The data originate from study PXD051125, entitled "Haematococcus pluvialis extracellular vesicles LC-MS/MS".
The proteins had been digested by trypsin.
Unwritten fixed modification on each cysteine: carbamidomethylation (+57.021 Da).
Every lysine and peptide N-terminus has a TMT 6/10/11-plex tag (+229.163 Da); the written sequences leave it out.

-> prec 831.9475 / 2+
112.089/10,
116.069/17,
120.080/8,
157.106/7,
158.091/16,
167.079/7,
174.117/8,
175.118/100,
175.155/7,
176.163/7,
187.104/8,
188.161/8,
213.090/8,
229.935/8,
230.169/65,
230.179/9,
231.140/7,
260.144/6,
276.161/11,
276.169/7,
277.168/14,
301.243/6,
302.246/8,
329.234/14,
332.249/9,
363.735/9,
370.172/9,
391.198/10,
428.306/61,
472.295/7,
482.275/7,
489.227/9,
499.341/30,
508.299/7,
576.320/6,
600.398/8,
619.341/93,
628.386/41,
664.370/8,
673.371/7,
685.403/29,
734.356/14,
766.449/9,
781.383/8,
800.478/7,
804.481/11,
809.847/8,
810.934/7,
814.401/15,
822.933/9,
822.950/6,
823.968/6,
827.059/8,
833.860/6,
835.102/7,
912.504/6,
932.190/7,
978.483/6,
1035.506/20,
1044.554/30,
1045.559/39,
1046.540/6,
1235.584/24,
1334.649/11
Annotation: 175.118: y1 +R, 276.169: y2 +T, 619.341: y5 +LTE, 734.356: y6 +D, 978.483: y8 +FP, 1035.506: y9 +G, 1235.584: y11 +AE, 1334.649: y12 +V, 329.234: b1 +V, 428.306: b2 +V, 499.341: b3 +A, 628.386: b4 +E, 685.403: b5 +G, 1044.554: b8 +FPD, 157.106: y1-H2O, 158.091: y1-NH3, 489.227: y4-NH3, 814.401: y7-NH3, 301.243: a1, 822.950: precursor-H2O^2, 120.080: immonium F, 230.169: whole tag, 1045.559: b8 iso1
Match: VVAEGFPDLTETR (near certain)
PTMs: only the fixed ones
Chemical formula: C71[13C]4H120N17[15N]O24
Precursor mass error: -1.4 ppm
Share of listed intensity explained: 66%
Backbone bonds with an ion: 9 of 12
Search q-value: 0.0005
Source protein: Uncharacterized protein (HaLaN_13551, A0A699ZDF9)
Precursor neutral mass: 1661.880 Da
Order taken from the database: F6-P7, L9-E11